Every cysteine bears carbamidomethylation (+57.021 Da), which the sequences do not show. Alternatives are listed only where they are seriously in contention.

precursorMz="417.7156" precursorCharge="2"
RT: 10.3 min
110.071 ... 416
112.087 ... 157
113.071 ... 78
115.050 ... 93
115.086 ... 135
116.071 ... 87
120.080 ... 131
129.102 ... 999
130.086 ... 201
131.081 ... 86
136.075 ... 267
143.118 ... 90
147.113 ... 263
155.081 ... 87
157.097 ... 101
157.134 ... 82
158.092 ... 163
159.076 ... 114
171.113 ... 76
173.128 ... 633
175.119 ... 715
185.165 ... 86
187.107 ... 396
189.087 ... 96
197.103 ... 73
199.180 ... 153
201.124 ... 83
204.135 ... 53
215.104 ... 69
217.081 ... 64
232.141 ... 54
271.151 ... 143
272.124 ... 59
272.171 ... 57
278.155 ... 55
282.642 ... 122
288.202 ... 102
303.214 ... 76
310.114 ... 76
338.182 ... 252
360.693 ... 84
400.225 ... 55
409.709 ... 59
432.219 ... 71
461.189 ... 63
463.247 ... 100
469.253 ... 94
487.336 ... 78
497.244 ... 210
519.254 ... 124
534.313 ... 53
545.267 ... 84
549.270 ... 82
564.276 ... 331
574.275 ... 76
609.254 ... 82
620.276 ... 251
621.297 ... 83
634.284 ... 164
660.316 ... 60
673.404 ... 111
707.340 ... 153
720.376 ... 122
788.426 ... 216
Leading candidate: GGRPEYR
Conf.: moderate, 80%
Observed mass: 833.417 Da
Fragment assignments: y_1 175.119 | y_2 338.182 | y_4 564.276 | y_4^2 282.642 | y_5 720.376 | y_5^2 360.693 | b_2 115.050 | b_3 271.151 | b_5 497.244 | y_1-NH3 158.092 | a_5 469.253 | imm R-NH3 112.087 | imm Y 136.075

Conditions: Conditions of this sample: organism: human gut metagenome; material: feces (ex vivo cultured gut microbiota). Cleaved with trypsin. Acquisition: HCD on Orbitrap Exploris 480.